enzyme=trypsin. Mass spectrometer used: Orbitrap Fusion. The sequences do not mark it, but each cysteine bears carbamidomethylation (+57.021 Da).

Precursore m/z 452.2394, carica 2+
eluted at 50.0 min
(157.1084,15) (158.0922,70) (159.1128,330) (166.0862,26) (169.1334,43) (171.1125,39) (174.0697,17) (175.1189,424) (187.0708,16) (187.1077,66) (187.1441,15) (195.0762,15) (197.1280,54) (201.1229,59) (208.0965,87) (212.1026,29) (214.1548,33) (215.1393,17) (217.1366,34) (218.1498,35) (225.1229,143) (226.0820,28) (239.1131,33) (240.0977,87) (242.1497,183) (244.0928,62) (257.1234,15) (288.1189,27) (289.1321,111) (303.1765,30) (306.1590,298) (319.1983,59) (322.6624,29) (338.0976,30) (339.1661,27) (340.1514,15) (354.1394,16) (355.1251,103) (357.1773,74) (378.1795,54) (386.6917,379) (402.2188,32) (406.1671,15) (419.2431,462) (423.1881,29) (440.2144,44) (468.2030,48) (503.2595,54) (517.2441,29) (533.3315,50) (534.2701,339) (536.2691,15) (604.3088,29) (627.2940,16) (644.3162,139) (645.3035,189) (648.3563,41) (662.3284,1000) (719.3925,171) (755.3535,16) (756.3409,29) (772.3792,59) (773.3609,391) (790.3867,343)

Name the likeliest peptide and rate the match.
IQQDIMR
How sure: 0.99

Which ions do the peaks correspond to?
662.3284	y5+
419.2431	y3+
175.1189	y1+
773.3609	y6-NH3+
386.6917	y6-H2O++
790.3867	y6+
534.2701	y4+
306.1590	y2+
645.3035	y5-NH3+
242.1497	b2+
225.1229	b2-NH3+
644.3162	y5-H2O+
289.1321	y2-NH3+
357.1773	internal QDI
158.0922	y1-NH3+
244.0928	internal QD
772.3792	y6-H2O+
214.1548	a2+
402.2188	y3-NH3+
322.6624	y5-H2O++
517.2441	y4-NH3+
157.1084	y1-H2O+
257.1234	internal QQ

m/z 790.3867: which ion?
The ion observed at m/z 790.3867 is y6+. It represents the last 6 residues (QQDIMR), charge 1+.